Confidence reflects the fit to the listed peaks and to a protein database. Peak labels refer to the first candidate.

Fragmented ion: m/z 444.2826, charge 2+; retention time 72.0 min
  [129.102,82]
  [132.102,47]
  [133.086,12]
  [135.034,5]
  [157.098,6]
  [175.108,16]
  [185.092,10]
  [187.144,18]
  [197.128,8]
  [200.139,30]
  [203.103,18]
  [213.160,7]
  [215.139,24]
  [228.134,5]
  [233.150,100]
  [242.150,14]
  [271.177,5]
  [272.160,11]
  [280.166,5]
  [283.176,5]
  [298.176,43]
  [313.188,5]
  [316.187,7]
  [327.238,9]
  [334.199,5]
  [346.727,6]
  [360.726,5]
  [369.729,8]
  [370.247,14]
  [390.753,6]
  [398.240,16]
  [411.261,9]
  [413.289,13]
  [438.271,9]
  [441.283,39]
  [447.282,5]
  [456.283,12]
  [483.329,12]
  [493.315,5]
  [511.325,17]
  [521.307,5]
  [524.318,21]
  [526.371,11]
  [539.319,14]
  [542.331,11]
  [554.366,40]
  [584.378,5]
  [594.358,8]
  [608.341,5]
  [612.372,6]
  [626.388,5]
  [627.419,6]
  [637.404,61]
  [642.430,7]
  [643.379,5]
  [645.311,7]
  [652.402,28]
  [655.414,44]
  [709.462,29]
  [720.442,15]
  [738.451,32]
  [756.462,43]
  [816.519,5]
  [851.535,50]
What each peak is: y(1) at 132.102; internal TT-CO at 175.108; internal TT-H2O at 185.092; b(2) at 200.139; internal TT at 203.103; y(2)-H2O at 215.139; y(2) at 233.150; internal AGI at 242.150; b(3) at 271.177; y(3)-H2O at 316.187; y(3) at 334.199; b(8)-H2O++ at 369.729; internal KAGI at 370.247; a(5) at 413.289; b(5) at 441.283; y(4) at 447.282; a(6) at 526.371; b(6) at 554.366; a(7) at 627.419; b(7)-H2O at 637.404; b(7) at 655.414; b(8)-H2O at 738.451; b(8) at 756.462; y(8) at 816.519
Candidate sequences: {"AKAGILTTL": "99%"}
Chemical formula: C40H74N10O12 | Monoisotopic mass: 886.5488 Da | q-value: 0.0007 | Protein match: DNA replication licensing factor MCM7 (MCM7, P33993) | Observed mass: 886.551 Da | Order not fixed by the main ion series: G4-I5

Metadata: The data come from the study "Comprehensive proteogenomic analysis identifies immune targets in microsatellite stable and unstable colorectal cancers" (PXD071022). The sample was obtained from Homo sapiens. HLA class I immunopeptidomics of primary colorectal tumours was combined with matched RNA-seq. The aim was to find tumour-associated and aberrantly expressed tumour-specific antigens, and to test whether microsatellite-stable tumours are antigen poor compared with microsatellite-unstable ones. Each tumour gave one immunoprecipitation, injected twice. Conditions of this sample: material: primary tumor tissue (colon); clinical group: colorectal adenocarcinoma; extract: HLA class I peptides (W6/32 immunoprecipitation). The peptides under study were measured in the absence of a protease digestion step. What were the spectra measured on? Orbitrap Ascend.